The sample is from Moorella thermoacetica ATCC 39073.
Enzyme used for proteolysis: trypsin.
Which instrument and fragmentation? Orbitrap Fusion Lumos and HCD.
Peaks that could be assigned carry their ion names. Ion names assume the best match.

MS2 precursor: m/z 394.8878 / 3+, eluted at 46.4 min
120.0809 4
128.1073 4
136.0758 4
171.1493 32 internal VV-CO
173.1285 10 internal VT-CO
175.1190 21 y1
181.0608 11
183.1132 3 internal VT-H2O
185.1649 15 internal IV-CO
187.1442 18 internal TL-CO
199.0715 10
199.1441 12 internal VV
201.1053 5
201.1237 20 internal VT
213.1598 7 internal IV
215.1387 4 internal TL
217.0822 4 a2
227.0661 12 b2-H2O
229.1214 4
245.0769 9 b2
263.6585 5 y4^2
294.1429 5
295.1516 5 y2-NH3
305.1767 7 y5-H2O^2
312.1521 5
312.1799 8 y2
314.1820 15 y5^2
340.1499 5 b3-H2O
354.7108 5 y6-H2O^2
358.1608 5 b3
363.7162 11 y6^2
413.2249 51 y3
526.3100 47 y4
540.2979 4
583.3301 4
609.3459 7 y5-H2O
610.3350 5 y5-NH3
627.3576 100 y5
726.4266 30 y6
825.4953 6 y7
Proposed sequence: EDIVVTLTHR - confident, 99%
Chemical formula: C51H87N15O17; Theoretical neutral mass: 1181.6404 Da; Share of listed intensity explained: 88%; Bonds covered: 8 of 9; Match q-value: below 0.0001; Stretches of unproven order: E1-D2